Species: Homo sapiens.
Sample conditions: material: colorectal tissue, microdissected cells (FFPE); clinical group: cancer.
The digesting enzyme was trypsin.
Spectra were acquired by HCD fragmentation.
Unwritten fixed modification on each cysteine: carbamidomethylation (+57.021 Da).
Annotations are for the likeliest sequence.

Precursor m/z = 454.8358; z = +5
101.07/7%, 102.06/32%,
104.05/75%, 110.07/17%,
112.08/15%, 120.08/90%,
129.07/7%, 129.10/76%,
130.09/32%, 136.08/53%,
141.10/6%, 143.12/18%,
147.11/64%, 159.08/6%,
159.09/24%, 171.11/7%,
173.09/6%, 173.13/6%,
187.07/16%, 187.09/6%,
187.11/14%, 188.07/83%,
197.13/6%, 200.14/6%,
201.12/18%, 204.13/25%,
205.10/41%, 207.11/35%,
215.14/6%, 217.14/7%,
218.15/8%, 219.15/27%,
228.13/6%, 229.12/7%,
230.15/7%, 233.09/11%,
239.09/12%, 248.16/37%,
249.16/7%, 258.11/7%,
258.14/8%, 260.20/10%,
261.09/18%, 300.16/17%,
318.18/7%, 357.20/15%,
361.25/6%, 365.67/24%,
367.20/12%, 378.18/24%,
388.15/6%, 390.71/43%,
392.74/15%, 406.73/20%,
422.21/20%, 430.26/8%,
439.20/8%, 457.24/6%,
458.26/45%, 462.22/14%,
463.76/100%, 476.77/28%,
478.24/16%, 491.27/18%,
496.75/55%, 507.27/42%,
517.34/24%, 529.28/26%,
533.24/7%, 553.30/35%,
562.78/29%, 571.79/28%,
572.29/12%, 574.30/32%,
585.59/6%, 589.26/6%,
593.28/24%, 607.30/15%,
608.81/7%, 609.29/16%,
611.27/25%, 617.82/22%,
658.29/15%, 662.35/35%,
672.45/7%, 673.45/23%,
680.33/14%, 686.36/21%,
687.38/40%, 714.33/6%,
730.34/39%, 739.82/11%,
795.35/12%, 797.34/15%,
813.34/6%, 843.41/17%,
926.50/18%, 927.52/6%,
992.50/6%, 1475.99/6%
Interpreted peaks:
147.11 → y1 +K
248.16 → y2 +T
478.24 → y4 +TE
593.28 → y5 +D
730.34 → y6 +H
365.67 → y6^2+
843.41 → y7 +I
422.21 → y7^2+
507.27 → y9^2+ +GI
571.79 → y10^2+ +E
607.30 → y11^2+ +A
258.14 → b2 +KE
357.20 → b6^2+
406.73 → b7^2+ +V
926.50 → b8 +N
463.76 → b8^2+
529.28 → b9^2+ +M
129.10 → y1-18
130.09 → y1-17
562.78 → y10-18^2+
230.15 → a2
258.11 → int AEG
300.16 → int VEA
102.06 → imm(E)
104.05 → imm(M)
110.07 → imm(H)
Proposed peptide: KERVEAVNMAEGIIHDTETK
P(correct): 99%
Molecular formula: C95H160N28O34S
Calculated mass: 2269.1372 Da
Precursor error: +2.4 ppm
Share of listed intensity explained: 38%
Taxon: Homo sapiens
Observed mass: 2269.143 Da
Order not shown by the fragments: K1-E2, R3-A6, G12-I13, T17-E18